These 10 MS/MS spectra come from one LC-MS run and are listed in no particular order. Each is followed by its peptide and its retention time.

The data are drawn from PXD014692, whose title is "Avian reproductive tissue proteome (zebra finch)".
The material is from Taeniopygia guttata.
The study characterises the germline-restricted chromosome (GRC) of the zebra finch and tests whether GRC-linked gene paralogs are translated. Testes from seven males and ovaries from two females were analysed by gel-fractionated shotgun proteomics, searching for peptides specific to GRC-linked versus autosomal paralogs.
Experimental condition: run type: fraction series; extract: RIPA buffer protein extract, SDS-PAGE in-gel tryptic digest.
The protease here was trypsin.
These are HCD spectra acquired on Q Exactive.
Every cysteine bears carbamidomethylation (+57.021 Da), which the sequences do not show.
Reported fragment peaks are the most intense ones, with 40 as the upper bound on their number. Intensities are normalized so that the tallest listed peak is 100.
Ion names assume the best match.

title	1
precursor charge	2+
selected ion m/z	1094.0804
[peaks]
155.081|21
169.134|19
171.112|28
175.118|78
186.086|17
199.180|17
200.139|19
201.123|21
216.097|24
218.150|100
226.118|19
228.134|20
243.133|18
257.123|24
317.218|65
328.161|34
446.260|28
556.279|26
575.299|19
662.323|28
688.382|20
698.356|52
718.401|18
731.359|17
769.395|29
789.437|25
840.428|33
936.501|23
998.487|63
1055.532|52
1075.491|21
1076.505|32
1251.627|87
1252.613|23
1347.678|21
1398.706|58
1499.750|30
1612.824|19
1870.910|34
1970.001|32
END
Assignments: 218.150 [y_2] | 317.218 [y_3] | 446.260 [y_4] | 575.299 [y_5] | 688.382 [y_6] | 789.437 [y_7] | 936.501 [y_8] | 556.279 [b_6] | 698.356 [b_8] | 769.395 [b_9] | 840.428 [b_10] | 998.487 [b_12] | 1055.532 [b_13] | 1251.627 [b_15] | 1398.706 [b_16] | 1499.750 [b_17] | 1612.824 [b_18] | 1870.910 [b_20] | 1970.001 [b_21] | 200.139 [y_2-H2O] | 201.123 [y_2-NH3] | 155.081 [int(GP)] | 171.112 [int(VA)] | 216.097 [int(GTG)] | 243.133 [int(LE)]
Best match: RGEAAAAAAAGTGPVFTLEEVAK, very likely
Retention time: 142.7 min

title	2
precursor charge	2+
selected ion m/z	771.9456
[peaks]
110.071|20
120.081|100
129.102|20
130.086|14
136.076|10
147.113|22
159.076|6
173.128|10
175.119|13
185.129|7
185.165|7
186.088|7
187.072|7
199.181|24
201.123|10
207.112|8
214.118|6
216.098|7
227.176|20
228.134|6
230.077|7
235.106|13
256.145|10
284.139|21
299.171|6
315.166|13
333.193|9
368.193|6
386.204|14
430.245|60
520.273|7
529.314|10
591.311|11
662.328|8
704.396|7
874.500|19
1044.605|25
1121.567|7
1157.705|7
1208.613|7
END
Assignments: 147.113 [y_1] | 520.273 [y_6] | 591.311 [y_7] | 704.396 [y_8] | 874.500 [y_10] | 1044.605 [y_12] | 201.123 [b_2] | 315.166 [b_3] | 386.204 [b_4] | 129.102 [y_1-H2O] | 130.086 [y_1-NH3] | 368.193 [b_4-H2O] | 173.128 [a_2] | 216.098 [int(ASG)] | 228.134 [int(GLG)] | 299.171 [int(LNA)]
Best match: SLNALGLGLIASGGTAK, near certain
Retention time: 170.4 min

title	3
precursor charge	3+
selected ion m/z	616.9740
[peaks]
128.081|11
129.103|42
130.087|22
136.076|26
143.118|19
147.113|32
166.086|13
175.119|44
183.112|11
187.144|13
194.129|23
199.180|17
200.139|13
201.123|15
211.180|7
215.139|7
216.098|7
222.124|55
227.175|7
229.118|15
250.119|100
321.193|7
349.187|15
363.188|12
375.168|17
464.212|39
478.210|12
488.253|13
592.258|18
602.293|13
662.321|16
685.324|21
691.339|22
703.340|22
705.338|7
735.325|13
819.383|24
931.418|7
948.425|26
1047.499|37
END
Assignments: 147.113 [y_1] | 363.188 [y_3] | 478.210 [y_4] | 592.258 [y_5] | 705.338 [y_6] | 819.383 [y_7] | 948.425 [y_8] | 1047.499 [y_9] | 375.168 [b_4] | 488.253 [b_5] | 602.293 [b_6] | 703.340 [b_7] | 129.103 [y_1-H2O] | 130.087 [y_1-NH3] | 931.418 [y_8-NH3] | 183.112 [b_2-CH4SO] | 685.324 [b_7-H2O]
Best match: VM(ox)GAINTVVENLNDSEK, near certain
Retention time: 120.2 min

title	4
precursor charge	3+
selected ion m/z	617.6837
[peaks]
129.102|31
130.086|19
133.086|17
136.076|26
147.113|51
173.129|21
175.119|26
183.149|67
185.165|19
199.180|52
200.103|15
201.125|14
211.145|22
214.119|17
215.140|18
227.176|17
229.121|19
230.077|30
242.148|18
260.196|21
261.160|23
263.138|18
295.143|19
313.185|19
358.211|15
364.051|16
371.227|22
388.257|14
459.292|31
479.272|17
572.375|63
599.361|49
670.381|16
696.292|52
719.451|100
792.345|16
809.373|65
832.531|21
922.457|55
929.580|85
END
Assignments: 147.113 [y_1] | 260.196 [y_2] | 388.257 [y_3] | 459.292 [y_4] | 572.375 [y_5] | 719.451 [y_6] | 832.531 [y_7] | 929.580 [y_8] | 230.077 [b_2] | 696.292 [b_6] | 809.373 [b_7] | 922.457 [b_8] | 129.102 [y_1-H2O] | 130.086 [y_1-NH3] | 371.227 [y_3-NH3] | 792.345 [b_7-NH3] | 173.129 [int(TV-CO)] | 183.149 [int(LP-CO)] | 199.180 [int(LL-CO)] | 200.103 [int(AQ)] | 201.125 [int(TV)] | 211.145 [int(LP)] | 227.176 [int(LL)] | 242.148 [int(QL)] | 261.160 [int(LF)] | 313.185 [int(LAQ)] | 358.211 [int(PLF)]
Best match: DNTVEHLLPLFLAQLK, near certain
Retention time: 210.2 min

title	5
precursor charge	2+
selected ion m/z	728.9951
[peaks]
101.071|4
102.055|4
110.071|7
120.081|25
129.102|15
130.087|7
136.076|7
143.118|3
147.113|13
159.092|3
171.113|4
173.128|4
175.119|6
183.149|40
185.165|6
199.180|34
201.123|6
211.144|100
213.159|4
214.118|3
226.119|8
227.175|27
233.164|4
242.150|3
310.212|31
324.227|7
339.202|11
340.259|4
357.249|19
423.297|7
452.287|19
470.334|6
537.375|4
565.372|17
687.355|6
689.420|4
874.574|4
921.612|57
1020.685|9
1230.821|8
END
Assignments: 147.113 [y_1] | 357.249 [y_3] | 470.334 [y_4] | 921.612 [y_8] | 1020.685 [y_9] | 1230.821 [y_11] | 227.175 [b_2] | 324.227 [b_3] | 874.574 [b_8] | 129.102 [y_1-H2O] | 130.087 [y_1-NH3] | 199.180 [a_2] | 310.212 [int(PLV)] | 339.202 [int(PQL)] | 340.259 [int(LII)] | 423.297 [int(LPLV)] | 452.287 [int(PQLI)] | 565.372 [int(PQLII)] | 101.071 [Q immonium]
Best match: ILPLVPQLIIPIK, near certain
Retention time: 205.9 min

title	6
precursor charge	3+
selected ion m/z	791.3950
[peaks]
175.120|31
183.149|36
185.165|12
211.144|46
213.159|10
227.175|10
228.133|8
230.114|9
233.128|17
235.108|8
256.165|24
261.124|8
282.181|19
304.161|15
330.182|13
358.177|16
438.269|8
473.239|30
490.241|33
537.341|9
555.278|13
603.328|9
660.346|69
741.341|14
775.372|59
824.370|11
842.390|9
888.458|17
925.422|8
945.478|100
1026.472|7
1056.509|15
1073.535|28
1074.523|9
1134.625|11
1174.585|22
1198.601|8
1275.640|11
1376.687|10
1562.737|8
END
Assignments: 175.120 [y_1] | 304.161 [y_2] | 490.241 [y_3] | 603.328 [y_4] | 660.346 [y_5] | 775.372 [y_6] | 888.458 [y_7] | 945.478 [y_8] | 473.239 [y_8^2+] | 1073.535 [y_9] | 1174.585 [y_10] | 1275.640 [y_11] | 1376.687 [y_12] | 1562.737 [y_14] | 256.165 [b_3] | 537.341 [b_6] | 1198.601 [b_13] | 1056.509 [y_9-NH3] | 183.149 [int(PL-CO)] | 211.144 [int(PL)] | 230.114 [int(TQ)] | 282.181 [int(PLA)] | 555.278 [int(PLAGTD)]
Best match: GVVPLAGTDGETTTQGLDGLWER, near certain
Retention time: 174.2 min

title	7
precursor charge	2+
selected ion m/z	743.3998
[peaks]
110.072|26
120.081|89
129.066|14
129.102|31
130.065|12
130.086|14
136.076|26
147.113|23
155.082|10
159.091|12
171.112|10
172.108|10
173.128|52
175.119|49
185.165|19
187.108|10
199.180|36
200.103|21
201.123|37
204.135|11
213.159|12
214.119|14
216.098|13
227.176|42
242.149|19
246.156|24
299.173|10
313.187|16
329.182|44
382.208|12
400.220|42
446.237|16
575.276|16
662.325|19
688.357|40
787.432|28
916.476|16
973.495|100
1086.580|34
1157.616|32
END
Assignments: 175.119 [y_1] | 246.156 [y_2] | 446.237 [y_4] | 575.276 [y_5] | 688.357 [y_6] | 787.432 [y_7] | 916.476 [y_8] | 973.495 [y_9] | 1086.580 [y_10] | 1157.616 [y_11] | 201.123 [b_2] | 329.182 [b_3] | 400.220 [b_4] | 382.208 [b_4-H2O] | 173.128 [a_2] | 171.112 [int(LG)] | 172.108 [int(QA-CO)] | 185.165 [int(VI-CO)] | 200.103 [int(QA)] | 213.159 [int(VI)] | 242.149 [int(LQ)] | 313.187 [int(LQA)]
Best match: SLQALGEVIEAEAR, near certain
Retention time: 170.9 min

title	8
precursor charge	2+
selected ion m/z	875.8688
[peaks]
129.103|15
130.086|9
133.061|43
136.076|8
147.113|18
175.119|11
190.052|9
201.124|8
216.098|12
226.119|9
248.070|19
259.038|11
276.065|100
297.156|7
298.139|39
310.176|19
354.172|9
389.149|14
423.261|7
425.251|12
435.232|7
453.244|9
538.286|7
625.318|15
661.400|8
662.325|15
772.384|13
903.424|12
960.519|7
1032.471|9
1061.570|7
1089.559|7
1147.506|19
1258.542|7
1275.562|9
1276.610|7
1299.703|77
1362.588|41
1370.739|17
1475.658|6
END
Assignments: 147.113 [y_1] | 310.176 [y_2] | 423.261 [y_3] | 538.286 [y_4] | 625.318 [y_5] | 772.384 [y_6] | 903.424 [y_7] | 1032.471 [y_8] | 1147.506 [y_9] | 1275.562 [y_10] | 1362.588 [y_11] | 1475.658 [y_12] | 276.065 [b_2] | 389.149 [b_3] | 129.103 [y_1-H2O] | 130.086 [y_1-NH3] | 1258.542 [y_10-NH3] | 248.070 [a_2] | 201.124 [int(IS)] | 216.098 [int(SQ)] | 136.076 [Y immonium]
Best match: DCISQDEMFSDIYK, near certain
Retention time: 138.4 min

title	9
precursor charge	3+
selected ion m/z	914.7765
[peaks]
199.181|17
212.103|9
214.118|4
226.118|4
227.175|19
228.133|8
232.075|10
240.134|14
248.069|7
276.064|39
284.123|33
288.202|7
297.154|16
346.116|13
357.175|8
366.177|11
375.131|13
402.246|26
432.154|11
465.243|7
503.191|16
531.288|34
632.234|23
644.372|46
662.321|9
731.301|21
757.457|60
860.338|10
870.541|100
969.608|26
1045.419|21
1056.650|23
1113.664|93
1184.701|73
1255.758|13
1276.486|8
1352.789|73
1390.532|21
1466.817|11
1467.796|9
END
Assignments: 288.202 [y_2] | 402.246 [y_3] | 531.288 [y_4] | 644.372 [y_5] | 757.457 [y_6] | 870.541 [y_7] | 969.608 [y_8] | 1056.650 [y_9] | 1113.664 [y_10] | 1184.701 [y_11] | 1352.789 [y_13] | 1466.817 [y_14] | 276.064 [b_2] | 375.131 [b_3] | 432.154 [b_4] | 503.191 [b_5] | 632.234 [b_6] | 731.301 [b_7] | 860.338 [b_8] | 1045.419 [b_10] | 1276.486 [b_12] | 1390.532 [b_13] | 248.069 [a_2] | 199.181 [int(IL-CO)] | 212.103 [int(NP)] | 227.175 [int(IL)] | 228.133 [int(NL)] | 232.075 [int(AC)] | 240.134 [int(PAA)] | 297.154 [int(PAAG)] | 346.116 [int(NAC)] | 357.175 [int(LEN)]
Best match: DCVGAEVENACANPAAGSVILLENLR, near certain
Retention time: 189.3 min

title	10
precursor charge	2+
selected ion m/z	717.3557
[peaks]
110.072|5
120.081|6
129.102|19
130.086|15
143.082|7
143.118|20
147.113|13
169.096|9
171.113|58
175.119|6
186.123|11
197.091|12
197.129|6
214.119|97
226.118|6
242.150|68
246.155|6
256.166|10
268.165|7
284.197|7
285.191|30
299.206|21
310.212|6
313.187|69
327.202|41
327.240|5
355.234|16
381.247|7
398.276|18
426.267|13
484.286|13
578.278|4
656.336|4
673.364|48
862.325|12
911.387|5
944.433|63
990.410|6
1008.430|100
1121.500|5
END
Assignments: 147.113 [y_1] | 578.278 [y_5] | 1008.430 [y_9] | 171.113 [b_2] | 242.150 [b_3] | 313.187 [b_4] | 426.267 [b_5] | 129.102 [y_1-H2O] | 130.086 [y_1-NH3] | 944.433 [y_9-CH4SO] | 143.118 [a_2] | 285.191 [a_4] | 398.276 [a_5] | 143.082 [int(AA)] | 214.119 [int(AAA)] | 256.166 [int(AAL)] | 268.165 [int(LPG)] | 327.202 [int(AAAL)]
Best match: VAAALPGM(ox)ESTQDK, very likely
Retention time: 59.9 min